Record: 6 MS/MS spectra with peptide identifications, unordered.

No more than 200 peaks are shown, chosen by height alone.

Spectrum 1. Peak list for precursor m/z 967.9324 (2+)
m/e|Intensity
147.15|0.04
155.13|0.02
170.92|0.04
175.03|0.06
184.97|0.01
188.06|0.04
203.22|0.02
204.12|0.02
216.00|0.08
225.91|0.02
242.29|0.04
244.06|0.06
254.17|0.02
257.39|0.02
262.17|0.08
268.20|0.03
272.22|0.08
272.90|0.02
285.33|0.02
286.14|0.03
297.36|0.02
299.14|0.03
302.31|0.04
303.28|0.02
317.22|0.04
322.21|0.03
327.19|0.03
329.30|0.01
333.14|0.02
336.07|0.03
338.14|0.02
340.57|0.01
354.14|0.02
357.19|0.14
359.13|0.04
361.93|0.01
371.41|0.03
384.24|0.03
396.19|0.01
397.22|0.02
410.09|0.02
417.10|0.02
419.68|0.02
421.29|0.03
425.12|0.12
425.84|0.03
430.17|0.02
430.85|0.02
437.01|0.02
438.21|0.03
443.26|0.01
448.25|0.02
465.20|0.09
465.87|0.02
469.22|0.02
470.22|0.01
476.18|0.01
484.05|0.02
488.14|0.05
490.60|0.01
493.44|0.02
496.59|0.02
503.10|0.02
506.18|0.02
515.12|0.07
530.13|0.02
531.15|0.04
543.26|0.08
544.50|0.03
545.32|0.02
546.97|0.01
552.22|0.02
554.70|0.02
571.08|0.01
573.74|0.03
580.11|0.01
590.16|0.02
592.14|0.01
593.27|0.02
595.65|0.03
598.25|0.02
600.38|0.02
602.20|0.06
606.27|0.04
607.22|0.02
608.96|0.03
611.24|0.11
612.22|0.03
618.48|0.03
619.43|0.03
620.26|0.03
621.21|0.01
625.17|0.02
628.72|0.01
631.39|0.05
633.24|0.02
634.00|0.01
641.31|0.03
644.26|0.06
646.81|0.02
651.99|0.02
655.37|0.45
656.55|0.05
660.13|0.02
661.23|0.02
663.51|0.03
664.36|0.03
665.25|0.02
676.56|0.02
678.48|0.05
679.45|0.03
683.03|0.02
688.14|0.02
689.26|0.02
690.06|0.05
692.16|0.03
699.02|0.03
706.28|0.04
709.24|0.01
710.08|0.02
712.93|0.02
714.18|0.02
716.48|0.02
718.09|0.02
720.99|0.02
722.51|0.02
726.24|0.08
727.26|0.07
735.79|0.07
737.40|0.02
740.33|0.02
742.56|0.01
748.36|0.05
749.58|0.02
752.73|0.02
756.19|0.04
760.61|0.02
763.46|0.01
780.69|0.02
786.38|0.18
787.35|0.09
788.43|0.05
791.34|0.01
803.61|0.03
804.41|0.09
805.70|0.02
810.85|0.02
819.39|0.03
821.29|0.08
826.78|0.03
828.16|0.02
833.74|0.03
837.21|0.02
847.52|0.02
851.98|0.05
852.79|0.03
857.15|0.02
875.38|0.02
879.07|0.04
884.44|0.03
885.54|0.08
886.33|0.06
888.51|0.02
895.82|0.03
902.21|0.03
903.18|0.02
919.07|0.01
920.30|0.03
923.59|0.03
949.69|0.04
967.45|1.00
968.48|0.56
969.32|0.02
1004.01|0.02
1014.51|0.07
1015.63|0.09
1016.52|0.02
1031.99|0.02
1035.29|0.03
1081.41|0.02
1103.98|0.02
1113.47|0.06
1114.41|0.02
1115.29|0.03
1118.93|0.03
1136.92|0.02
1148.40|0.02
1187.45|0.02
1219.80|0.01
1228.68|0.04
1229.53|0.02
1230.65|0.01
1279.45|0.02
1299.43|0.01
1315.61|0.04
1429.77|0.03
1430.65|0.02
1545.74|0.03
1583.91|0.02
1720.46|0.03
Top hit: NTSSDNSDVEVMPAQSPR at M+1 - 0.99
Calculated monoisotopic mass: 1932.8483 Da; Measured neutral mass: 1933.850 Da (M+1 peak)
Ions assigned: y1 at 175.03, y2 at 272.22, y3 at 359.13, y6 at 655.37, y7 at 786.38, y8 at 885.54, y9 at 1014.51, y10 at 1113.47, y11 at 1228.68, y12 at 1315.61, b2 at 216.00, b7 at 706.28, b8 at 821.29, b9 at 920.30, b11 at 1148.40, b12 at 1279.45, y2-H2O at 254.17, y4-H2O at 469.22, b3-NH3 at 286.14, b5-NH3 at 488.14, b6-NH3 at 602.20, b8-NH3 at 804.41, a2 at 188.06, y6 isotope at 656.55, y7 isotope at 787.35, y10 isotope at 1114.41, y11 isotope at 1229.53

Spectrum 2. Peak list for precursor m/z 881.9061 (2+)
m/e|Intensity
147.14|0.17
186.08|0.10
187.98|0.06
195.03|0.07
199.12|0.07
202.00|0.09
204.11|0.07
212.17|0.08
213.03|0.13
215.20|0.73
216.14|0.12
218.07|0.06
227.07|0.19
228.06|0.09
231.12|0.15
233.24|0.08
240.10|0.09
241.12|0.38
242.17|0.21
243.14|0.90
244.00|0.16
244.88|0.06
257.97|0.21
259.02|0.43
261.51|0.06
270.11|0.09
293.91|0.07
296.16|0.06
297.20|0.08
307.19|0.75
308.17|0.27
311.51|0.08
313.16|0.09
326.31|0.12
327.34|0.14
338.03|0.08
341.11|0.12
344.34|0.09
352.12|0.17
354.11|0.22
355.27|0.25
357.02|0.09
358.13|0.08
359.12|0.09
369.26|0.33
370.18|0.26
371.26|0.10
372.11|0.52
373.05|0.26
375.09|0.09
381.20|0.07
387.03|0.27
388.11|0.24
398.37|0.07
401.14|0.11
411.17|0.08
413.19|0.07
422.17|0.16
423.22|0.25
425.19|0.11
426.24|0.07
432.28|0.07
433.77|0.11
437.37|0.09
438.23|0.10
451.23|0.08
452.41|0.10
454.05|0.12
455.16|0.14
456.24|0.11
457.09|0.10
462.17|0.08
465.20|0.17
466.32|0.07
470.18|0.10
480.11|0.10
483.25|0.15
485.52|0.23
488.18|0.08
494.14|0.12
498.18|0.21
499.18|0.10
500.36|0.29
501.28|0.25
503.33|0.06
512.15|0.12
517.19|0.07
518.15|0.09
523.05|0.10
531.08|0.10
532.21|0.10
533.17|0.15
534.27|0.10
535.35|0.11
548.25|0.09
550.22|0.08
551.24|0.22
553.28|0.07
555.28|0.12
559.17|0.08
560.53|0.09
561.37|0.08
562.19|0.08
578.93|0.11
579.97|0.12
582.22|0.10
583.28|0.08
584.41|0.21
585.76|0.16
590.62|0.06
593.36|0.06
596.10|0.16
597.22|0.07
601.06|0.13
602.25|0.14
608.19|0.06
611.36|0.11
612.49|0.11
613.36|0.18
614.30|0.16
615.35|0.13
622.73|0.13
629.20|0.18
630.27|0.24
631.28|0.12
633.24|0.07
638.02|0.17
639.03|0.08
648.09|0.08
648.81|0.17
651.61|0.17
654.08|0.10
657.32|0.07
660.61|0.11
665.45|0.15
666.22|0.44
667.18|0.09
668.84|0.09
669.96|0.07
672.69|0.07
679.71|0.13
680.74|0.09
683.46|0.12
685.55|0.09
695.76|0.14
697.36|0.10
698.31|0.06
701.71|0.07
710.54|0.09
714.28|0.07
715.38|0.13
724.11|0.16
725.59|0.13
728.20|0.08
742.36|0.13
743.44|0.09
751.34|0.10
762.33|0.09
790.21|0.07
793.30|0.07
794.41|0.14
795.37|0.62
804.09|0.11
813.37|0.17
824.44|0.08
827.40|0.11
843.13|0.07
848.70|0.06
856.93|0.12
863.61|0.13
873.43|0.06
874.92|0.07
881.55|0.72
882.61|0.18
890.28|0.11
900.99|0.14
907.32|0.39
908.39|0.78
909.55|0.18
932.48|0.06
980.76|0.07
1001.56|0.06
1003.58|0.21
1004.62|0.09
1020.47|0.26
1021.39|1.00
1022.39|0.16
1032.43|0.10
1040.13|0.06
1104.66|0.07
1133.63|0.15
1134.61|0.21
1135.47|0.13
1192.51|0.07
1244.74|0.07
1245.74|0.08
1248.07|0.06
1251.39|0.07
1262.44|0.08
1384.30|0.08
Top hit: LEEEQIILEDQ(+0.98)N(+0.98)C(+57.02)K - 0.98
Calculated monoisotopic mass: 1761.7979 Da; Measured neutral mass: 1761.798 Da
Ions assigned: y1 at 147.14, y2 at 307.19, y3 at 422.17, y4 at 551.24, y5 at 666.22, y6 at 795.37, y7 at 908.39, y8 at 1021.39, y9 at 1134.61, b2 at 243.14, b3 at 372.11, b4 at 501.28, b5 at 629.20, b6 at 742.36, y4-H2O at 533.17, b3-H2O at 354.11, b4-H2O at 483.25, b5-H2O at 611.36, a2 at 215.20, a6 at 714.28, y5 isotope at 667.18, y7 isotope at 909.55, y8 isotope at 1022.39, y9 isotope at 1135.47

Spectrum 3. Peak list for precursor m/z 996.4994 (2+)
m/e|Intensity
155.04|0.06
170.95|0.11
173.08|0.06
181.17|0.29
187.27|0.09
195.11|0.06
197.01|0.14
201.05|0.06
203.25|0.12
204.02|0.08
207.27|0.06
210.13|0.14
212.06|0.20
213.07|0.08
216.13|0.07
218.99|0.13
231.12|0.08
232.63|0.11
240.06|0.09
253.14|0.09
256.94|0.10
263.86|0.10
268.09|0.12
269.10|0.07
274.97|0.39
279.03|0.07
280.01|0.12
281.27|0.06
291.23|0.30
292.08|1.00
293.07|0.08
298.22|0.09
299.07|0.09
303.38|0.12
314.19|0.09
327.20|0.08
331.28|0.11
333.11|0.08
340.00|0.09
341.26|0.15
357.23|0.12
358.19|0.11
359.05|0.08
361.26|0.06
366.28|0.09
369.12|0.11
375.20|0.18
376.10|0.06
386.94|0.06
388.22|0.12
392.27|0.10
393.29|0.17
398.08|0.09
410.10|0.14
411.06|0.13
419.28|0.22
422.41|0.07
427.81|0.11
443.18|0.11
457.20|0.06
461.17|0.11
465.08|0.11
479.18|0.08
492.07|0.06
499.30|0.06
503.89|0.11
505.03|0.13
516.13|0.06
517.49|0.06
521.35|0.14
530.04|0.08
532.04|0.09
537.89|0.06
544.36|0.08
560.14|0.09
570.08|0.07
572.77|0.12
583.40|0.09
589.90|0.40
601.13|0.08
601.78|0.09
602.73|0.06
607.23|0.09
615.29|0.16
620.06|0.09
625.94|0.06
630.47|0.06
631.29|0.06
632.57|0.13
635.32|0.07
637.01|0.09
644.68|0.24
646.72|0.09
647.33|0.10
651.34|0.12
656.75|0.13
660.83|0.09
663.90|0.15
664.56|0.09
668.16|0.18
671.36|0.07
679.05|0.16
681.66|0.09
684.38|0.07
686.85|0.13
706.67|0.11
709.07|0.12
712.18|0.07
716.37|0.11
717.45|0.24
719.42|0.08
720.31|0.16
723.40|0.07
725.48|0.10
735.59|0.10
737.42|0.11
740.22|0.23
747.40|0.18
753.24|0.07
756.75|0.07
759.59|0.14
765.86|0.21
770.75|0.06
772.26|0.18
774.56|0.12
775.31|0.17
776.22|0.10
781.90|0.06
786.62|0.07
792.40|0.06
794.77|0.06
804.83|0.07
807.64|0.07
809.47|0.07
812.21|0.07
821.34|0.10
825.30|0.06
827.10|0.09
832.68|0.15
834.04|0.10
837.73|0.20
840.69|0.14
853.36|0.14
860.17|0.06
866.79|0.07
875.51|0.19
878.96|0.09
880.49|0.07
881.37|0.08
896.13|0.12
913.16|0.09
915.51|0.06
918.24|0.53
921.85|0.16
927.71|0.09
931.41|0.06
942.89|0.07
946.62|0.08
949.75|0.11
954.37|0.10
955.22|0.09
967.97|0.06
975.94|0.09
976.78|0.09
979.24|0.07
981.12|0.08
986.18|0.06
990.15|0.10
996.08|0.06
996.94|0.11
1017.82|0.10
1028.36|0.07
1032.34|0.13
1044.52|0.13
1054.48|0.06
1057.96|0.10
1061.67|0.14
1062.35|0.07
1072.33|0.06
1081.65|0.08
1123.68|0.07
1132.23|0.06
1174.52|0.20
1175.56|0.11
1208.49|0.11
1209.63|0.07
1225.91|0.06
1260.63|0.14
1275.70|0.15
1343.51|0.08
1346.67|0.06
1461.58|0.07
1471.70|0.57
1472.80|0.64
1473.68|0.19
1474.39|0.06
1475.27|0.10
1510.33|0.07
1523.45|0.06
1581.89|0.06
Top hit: YQTQPVTLGEVEQ(+0.98)VQSGK - 0.85; else YQTQPVTLGEVEQVQ(+0.98)SGK - 0.10
The doubt is over which residue is modified.
Calculated monoisotopic mass: 1990.9848 Da; Measured neutral mass: 1990.984 Da
Ions assigned (best match): y3 at 291.23, y4 at 419.28, y6 at 647.33, y8 at 875.51, y10 at 1061.67, y11 at 1174.52, y12 at 1275.70, y14 at 1471.70, b2 at 292.08, b3 at 393.29, b4 at 521.35, b6 at 717.45, b8 at 931.41, y15-H2O at 1581.89, b2-NH3 at 274.97, b3-H2O at 375.20, y11 isotope at 1175.56, y14 isotope at 1472.80

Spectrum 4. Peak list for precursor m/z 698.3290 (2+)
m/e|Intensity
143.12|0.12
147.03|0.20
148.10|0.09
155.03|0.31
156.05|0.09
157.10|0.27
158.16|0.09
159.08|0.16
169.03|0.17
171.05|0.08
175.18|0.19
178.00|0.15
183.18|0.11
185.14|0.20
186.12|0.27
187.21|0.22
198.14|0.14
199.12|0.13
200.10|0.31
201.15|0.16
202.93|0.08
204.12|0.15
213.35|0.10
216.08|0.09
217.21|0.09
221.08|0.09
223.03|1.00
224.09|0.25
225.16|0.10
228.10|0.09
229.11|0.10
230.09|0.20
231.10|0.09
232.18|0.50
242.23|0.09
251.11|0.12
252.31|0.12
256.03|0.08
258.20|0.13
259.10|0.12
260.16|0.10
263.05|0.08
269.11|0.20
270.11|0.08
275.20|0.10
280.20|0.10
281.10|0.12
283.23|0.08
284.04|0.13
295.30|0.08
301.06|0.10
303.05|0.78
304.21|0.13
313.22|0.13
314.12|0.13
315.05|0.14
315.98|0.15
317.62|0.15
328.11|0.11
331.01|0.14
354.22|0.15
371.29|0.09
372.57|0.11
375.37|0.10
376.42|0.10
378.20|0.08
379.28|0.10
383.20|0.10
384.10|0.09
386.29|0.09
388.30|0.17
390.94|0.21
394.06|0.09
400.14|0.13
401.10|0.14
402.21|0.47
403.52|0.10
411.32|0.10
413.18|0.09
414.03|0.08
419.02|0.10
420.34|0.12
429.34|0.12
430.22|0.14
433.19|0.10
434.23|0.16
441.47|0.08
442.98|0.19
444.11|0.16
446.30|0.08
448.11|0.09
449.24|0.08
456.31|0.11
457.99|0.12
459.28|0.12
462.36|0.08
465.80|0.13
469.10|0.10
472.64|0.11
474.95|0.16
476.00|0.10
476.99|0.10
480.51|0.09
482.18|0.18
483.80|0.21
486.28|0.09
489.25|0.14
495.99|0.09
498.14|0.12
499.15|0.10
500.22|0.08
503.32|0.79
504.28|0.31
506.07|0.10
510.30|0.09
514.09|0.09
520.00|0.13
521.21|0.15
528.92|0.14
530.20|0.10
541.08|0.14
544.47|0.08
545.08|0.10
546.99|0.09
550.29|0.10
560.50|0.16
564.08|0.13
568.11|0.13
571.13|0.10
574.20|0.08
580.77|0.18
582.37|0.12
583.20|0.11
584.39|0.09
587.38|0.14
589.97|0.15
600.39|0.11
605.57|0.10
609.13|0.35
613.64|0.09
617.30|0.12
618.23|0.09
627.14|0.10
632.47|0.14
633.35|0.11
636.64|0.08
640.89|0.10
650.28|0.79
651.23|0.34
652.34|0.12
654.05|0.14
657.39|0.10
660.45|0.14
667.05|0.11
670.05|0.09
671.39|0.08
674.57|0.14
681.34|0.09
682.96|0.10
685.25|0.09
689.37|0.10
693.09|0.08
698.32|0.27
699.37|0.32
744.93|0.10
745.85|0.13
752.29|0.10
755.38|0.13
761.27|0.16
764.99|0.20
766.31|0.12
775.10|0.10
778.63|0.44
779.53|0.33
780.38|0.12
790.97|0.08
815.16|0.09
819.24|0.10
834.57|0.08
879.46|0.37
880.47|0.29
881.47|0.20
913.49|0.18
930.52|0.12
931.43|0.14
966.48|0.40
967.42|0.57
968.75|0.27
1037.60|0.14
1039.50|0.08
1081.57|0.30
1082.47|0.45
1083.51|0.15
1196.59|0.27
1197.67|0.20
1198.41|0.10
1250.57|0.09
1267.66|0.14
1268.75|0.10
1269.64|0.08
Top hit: GAAN(+0.98)DSTQFTVAGR - 0.85; else GAANDSTQ(+0.98)FTVAGR - 0.10
The doubt is over which residue is modified.
Calculated monoisotopic mass: 1394.6426 Da; Measured neutral mass: 1394.643 Da
Ions assigned (best match): y1 at 175.18, y2 at 232.18, y3 at 303.05, y4 at 402.21, y5 at 503.32, y6 at 650.28, y8 at 879.46, y9 at 966.48, y10 at 1081.57, y11 at 1196.59, y12 at 1267.66, b3 at 200.10, b4 at 315.05, b5 at 430.22, y1-H2O at 157.10, y5-NH3 at 486.28, parent-H2O++ at 689.37, y5 isotope at 504.28, y6 isotope at 651.23, y11 isotope at 1197.67, y12 isotope at 1268.75

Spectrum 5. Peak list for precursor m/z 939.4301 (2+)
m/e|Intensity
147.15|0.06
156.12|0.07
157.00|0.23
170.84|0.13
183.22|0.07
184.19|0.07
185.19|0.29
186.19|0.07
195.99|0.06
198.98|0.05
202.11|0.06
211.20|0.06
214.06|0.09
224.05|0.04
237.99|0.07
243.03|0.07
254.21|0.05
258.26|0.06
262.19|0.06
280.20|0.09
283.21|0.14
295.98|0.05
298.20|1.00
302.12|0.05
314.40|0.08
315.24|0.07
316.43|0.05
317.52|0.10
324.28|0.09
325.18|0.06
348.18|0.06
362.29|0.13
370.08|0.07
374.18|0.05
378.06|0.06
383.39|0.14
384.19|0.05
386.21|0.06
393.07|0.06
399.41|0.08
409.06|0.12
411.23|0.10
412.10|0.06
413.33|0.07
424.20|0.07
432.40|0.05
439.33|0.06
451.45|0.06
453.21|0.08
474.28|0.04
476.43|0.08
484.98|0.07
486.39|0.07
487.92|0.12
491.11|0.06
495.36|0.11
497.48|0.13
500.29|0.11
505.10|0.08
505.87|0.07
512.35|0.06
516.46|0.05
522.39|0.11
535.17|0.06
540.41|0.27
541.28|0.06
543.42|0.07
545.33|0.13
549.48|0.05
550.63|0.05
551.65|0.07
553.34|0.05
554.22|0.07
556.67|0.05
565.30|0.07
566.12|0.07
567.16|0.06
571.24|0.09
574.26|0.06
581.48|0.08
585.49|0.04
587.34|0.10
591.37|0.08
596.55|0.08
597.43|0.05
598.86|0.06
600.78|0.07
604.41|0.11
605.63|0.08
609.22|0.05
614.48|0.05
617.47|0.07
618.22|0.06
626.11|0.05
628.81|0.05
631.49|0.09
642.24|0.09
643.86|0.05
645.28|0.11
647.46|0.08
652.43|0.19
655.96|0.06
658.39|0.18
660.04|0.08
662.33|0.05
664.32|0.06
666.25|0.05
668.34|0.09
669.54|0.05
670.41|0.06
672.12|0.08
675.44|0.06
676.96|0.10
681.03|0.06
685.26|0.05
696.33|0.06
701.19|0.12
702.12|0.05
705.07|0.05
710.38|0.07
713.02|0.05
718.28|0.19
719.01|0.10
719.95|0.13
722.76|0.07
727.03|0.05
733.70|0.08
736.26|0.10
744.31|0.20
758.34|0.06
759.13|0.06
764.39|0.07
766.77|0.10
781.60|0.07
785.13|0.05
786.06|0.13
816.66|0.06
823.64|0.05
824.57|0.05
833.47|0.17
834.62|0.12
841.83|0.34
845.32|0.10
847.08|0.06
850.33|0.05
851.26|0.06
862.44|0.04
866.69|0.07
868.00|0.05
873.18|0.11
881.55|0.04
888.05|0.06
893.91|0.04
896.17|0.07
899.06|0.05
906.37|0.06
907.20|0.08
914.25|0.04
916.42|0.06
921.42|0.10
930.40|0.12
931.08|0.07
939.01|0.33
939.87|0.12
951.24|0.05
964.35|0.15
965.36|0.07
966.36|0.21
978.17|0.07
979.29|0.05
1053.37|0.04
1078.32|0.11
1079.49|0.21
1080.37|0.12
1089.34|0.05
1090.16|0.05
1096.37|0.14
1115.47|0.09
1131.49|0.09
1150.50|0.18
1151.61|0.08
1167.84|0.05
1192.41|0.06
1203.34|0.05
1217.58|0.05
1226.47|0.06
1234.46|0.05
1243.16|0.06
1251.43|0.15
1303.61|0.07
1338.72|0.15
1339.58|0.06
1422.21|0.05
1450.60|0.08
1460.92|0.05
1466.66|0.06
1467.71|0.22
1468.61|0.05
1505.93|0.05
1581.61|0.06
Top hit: SPLIESTAN(+0.98)MDNNQSQK - 0.95
Calculated monoisotopic mass: 1876.8473 Da; Measured neutral mass: 1876.846 Da
Ions assigned: y1 at 147.15, y3 at 362.29, y5 at 604.41, y6 at 718.28, y7 at 833.47, y8 at 964.35, y9 at 1079.49, y10 at 1150.50, y12 at 1338.72, y13 at 1467.71, b2 at 185.19, b3 at 298.20, b4 at 411.23, b5 at 540.41, y2-NH3 at 258.26, y5-NH3 at 587.34, y13-NH3 at 1450.60, b3-H2O at 280.20, b5-H2O at 522.39, b7-H2O at 710.38, a4 at 383.39, a5 at 512.35, parent-H2O++ at 930.40, b5 isotope at 541.28, y7 isotope at 834.62, y8 isotope at 965.36, y9 isotope at 1080.37, y10 isotope at 1151.61, y12 isotope at 1339.58, y13 isotope at 1468.61

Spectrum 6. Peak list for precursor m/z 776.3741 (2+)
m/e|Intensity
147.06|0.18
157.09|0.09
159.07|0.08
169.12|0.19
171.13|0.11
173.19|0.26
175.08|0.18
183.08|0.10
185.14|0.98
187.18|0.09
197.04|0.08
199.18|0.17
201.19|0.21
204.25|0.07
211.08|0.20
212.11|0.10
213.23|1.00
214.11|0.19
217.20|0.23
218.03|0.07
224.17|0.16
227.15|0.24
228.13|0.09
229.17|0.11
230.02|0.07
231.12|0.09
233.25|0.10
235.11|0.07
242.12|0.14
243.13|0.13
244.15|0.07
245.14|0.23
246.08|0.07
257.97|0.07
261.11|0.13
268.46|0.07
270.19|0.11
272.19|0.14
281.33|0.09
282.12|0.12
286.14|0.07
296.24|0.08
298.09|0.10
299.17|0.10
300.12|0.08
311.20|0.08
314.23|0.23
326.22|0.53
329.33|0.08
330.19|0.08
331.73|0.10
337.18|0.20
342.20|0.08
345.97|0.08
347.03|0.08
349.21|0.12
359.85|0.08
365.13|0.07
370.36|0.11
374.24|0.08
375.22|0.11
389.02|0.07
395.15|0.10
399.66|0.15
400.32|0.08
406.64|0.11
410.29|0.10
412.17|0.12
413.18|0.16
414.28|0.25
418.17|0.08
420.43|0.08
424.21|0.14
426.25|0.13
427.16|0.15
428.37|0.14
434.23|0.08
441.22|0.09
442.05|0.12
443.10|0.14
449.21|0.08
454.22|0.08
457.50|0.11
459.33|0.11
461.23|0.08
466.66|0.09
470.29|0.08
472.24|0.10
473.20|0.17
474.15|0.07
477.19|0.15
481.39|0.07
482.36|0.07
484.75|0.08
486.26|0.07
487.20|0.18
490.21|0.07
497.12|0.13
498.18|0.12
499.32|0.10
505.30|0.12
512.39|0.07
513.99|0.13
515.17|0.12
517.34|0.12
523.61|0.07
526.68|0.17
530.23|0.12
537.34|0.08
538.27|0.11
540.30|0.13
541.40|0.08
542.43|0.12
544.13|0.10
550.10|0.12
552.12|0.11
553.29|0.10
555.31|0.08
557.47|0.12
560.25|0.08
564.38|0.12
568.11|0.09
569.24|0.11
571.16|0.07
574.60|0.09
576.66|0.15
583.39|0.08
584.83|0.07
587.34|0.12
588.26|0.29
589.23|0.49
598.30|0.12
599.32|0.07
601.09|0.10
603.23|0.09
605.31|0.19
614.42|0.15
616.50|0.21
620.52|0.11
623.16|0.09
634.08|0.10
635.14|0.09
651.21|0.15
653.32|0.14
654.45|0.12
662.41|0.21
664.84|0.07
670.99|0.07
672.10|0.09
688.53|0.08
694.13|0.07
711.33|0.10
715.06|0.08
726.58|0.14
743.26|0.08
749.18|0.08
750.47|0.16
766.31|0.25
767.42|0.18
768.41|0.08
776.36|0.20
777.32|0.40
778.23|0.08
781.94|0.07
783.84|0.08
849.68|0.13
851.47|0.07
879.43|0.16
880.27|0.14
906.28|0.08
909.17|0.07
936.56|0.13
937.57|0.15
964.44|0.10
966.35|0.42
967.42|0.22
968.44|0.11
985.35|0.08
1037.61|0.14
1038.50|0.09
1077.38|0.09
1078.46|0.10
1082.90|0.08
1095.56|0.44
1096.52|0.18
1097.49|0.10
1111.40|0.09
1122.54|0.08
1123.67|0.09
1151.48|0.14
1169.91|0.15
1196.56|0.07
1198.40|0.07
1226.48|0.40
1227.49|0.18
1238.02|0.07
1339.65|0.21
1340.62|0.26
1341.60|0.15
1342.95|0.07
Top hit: VILMESLC(+57.02)Q(+0.98)QSDK - 0.95
Calculated monoisotopic mass: 1550.7320 Da; Measured neutral mass: 1550.734 Da
Ions assigned: y1 at 147.06, y3 at 349.21, y4 at 477.19, y6 at 766.31, y7 at 879.43, y8 at 966.35, y9 at 1095.56, y10 at 1226.48, y11 at 1339.65, b2 at 213.23, b3 at 326.22, y5-NH3 at 589.23, a2 at 185.14, y8 isotope at 967.42, y9 isotope at 1096.52, y10 isotope at 1227.49

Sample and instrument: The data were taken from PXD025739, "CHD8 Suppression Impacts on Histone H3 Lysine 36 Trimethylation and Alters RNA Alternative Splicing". The specimen is from Homo sapiens. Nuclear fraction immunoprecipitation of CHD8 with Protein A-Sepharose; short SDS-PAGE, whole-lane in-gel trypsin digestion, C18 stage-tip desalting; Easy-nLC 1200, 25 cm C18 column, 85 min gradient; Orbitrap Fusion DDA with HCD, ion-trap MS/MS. Sample details: strain: iPSC-derived neural progenitor line GM8330-8; material: nuclear fraction; treatment: CHD8 immunoprecipitation (antibody NB100-60418, C-terminal); extract: co-immunoprecipitate, in-gel trypsin digest. The protein sample was treated with trypsin for digestion. Fragmentation: HCD; instrument: Orbitrap Fusion. Low-resolution MS/MS; allow 0.5 m/z on fragment masses.